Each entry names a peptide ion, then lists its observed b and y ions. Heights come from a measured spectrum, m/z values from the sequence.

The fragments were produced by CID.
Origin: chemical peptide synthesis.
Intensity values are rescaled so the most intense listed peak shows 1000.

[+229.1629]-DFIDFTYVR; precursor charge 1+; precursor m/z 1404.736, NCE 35
(492.2656, 20) (b2); (538.2984, 10) (y4); (605.3496, 30) (b3); (685.3668, 570) (y5); (720.3766, 170) (b4); (800.3937, 20) (y6); (867.4450, 70) (b5); (913.4778, 10) (y7);
(968.4927, 90) (b6); (1060.5463, 1000) (y8); (1131.5560, 150) (b7); (1230.6244, 260) (b8)

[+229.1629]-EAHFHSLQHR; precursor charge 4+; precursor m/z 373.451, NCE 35
(156.5926, 50) (y2^2+); (175.1190, 230) (y1); (220.6219, 40) (y3^2+); (259.8087, 30) (y6^3+); (277.1639, 90) (y4^2+); (284.1581, 310) (b3^2+); (308.8315, 170) (y7^3+); (312.1779, 560) (y2);
(313.4942, 280) (b6^3+); (320.6799, 190) (y5^2+); (351.1889, 240) (b7^3+); (354.5178, 220) (y8^3+); (359.2128, 450) (b1); (389.2094, 210) (y6^2+); (393.8751, 200) (b8^3+); (426.2217, 390) (b5^2+);
(430.2499, 300) (b2); (439.5614, 70) (b9^3+); (440.2365, 1000) (y3); (462.7436, 390) (y7^2+); (469.7377, 790) (b6^2+); (526.2798, 150) (b7^2+); (531.2730, 40) (y8^2+); (553.3205, 60) (y4);
(567.3088, 150) (b3); (590.3090, 220) (b8^2+); (640.3525, 90) (y5); (714.3773, 70) (b4)

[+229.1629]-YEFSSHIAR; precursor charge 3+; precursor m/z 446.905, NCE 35
(175.1190, 340) (y1); (246.1561, 402) (y2); (248.6532, 1000) (y4^2+); (292.1692, 402) (y5^2+); (335.6852, 175) (y6^2+); (359.2401, 866) (y3); (393.2336, 113) (b1); (409.2194, 670) (y7^2+);
(473.7407, 52) (y8^2+); (490.7374, 567) (b6^2+); (496.2990, 711) (y4); (522.2761, 1000) (b2); (547.2794, 206) (b7^2+); (582.7980, 186) (b8^2+); (583.3311, 516) (y5); (669.3445, 340) (b3);
(670.3631, 392) (y6); (756.3766, 186) (b4); (817.4315, 31) (y7); (843.4086, 278) (b5); (946.4741, 21) (y8)

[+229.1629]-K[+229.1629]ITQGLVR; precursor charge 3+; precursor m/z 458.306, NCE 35
(175.1190, 220) (y1); (274.1874, 10) (y2); (294.2177, 140) (b1^2+); (337.2032, 110) (y6^2+); (350.7597, 130) (b2^2+); (387.2714, 70) (y3); (393.7452, 40) (y7^2+); (401.2836, 140) (b3^2+);
(444.2929, 190) (y4); (465.3128, 70) (b4^2+); (493.8236, 470) (b5^2+); (550.3656, 1000) (b6^2+); (572.3515, 150) (y5); (587.4281, 60) (b1); (599.8998, 780) (b7^2+); (673.3992, 90) (y6);
(700.5121, 10) (b2); (786.4832, 50) (y7)

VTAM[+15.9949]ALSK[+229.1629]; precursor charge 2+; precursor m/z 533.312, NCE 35
(201.1234, 20) (b2); (272.1605, 30) (b3); (324.2181, 10) (y4^2+); (376.2757, 440) (y1); (397.7358, 120) (y5^2+); (419.1959, 120) (b4); (433.2544, 270) (y6^2+); (463.3078, 1000) (y2);
(483.7782, 70) (y7^2+); (490.2330, 230) (b5); (576.3918, 360) (y3); (603.3171, 370) (b6); (647.4290, 290) (y4); (690.3491, 90) (b7); (794.4644, 50) (y5); (865.5015, 40) (y6)

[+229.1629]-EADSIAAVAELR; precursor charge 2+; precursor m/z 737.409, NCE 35
(288.2030, 310) (y2); (329.6978, 20) (y6^2+); (359.2128, 140) (b1); (417.2456, 20) (y3); (430.2499, 90) (b2); (488.2827, 60) (y4); (545.2769, 880) (b3); (558.3064, 100) (y11^2+);
(587.3511, 60) (y5); (632.3089, 140) (b4); (658.3882, 90) (y6); (745.3929, 110) (b5); (816.4301, 190) (b6); (842.5094, 90) (y8); (887.4672, 290) (b7); (929.5414, 1000) (y9);
(986.5356, 310) (b8); (1044.5684, 150) (y10); (1057.5728, 190) (b9); (1115.6055, 280) (y11); (1186.6154, 470) (b10); (1299.6993, 80) (b11)

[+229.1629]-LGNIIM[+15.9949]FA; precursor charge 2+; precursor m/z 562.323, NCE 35
(237.1234, 330) (y2); (384.1588, 341) (y3); (497.2428, 99) (y4); (514.3187, 22) (b3); (610.3269, 11) (y5); (627.4027, 143) (b4); (740.4868, 505) (b5); (887.5222, 1000) (b6)

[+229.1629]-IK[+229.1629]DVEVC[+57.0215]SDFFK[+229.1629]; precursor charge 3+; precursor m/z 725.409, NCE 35
(343.2543, 30) (b1); (350.7597, 20) (b2^2+); (376.2757, 170) (y1); (408.2732, 1000) (b3^2+); (457.8074, 150) (b4^2+); (516.7548, 30) (y6^2+); (522.3287, 660) (b5^2+); (523.3442, 460) (y2);
(571.8629, 420) (b6^2+); (630.8102, 10) (y8^2+); (651.8782, 380) (b7^2+); (670.4125, 390) (y3); (695.3942, 220) (b8^2+); (700.5121, 10) (b2); (752.9077, 830) (b9^2+); (785.4395, 130) (y4);
(815.5391, 30) (b3); (826.4419, 210) (b10^2+); (872.4716, 180) (y5); (899.9761, 110) (b11^2+); (914.6075, 20) (b4); (1032.5022, 120) (y6); (1043.6501, 60) (b5); (1131.5706, 50) (y7);
(1142.7185, 50) (b6); (1260.6132, 20) (y8); (1359.6816, 80) (y9)

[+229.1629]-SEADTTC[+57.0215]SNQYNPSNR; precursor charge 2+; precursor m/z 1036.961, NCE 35
(317.2022, 40) (b1); (376.1939, 10) (y3); (446.2448, 230) (b2); (473.2467, 280) (y4); (517.2819, 120) (b3); (587.2896, 140) (y5); (632.3089, 960) (b4); (733.3566, 110) (b5);
(750.3529, 120) (y6); (814.3419, 10) (y14^2+); (834.4042, 100) (b6); (878.4115, 90) (y7); (992.4544, 210) (y8); (994.4349, 100) (b7); (1079.4865, 130) (y9); (1081.4669, 50) (b8);
(1195.5099, 120) (b9); (1239.5171, 150) (y10); (1323.5685, 160) (b10); (1340.5648, 170) (y11); (1441.6124, 1000) (y12); (1486.6317, 170) (b11); (1556.6394, 150) (y13); (1600.6747, 430) (b12);
(1627.6765, 200) (y14); (1756.7191, 50) (y15); (1784.7595, 10) (b14); (1898.8024, 60) (b15)

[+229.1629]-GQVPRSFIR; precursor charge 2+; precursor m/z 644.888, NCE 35
(287.1917, 143) (b1); (288.2030, 71) (y2); (384.2399, 143) (b5^2+); (415.2502, 428) (b2); (435.2714, 143) (y3); (501.2901, 214) (b7^2+); (514.3187, 929) (b3); (522.3035, 571) (y4);
(557.8322, 786) (b8^2+); (611.3714, 500) (b4); (767.4725, 357) (b5); (775.4573, 500) (y6); (854.5046, 71) (b6); (874.5258, 71) (y7); (1001.5730, 143) (b7); (1002.5844, 214) (y8);
(1114.6571, 1000) (b8)

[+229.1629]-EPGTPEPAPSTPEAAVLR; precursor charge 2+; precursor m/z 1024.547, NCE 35
(359.2128, 380) (b1); (387.2714, 10) (y3); (456.2656, 30) (b2); (458.3085, 20) (y4); (513.2870, 60) (b3); (520.7904, 70) (y10^2+); (529.3456, 130) (y5); (604.8353, 90) (y12^2+);
(614.3347, 290) (b4); (658.3882, 10) (y6); (717.8830, 100) (y14^2+); (755.4410, 230) (y7); (768.4069, 30) (y15^2+); (796.9175, 30) (y16^2+); (840.4301, 350) (b6); (845.4440, 610) (y17^2+);
(856.4887, 50) (y8); (937.4828, 20) (b7); (943.5208, 50) (y9); (1008.5200, 150) (b8); (1040.5735, 510) (y10); (1105.5728, 10) (b9); (1111.6106, 60) (y11); (1192.6047, 20) (b10);
(1208.6633, 1000) (y12); (1293.6525, 60) (b11); (1337.7059, 40) (y13); (1390.7052, 10) (b12); (1434.7587, 690) (y14); (1519.7478, 50) (b13); (1535.8064, 40) (y15); (1592.8279, 20) (y16);
(1689.8806, 590) (y17); (1760.8904, 10) (b16); (1873.9745, 40) (b17)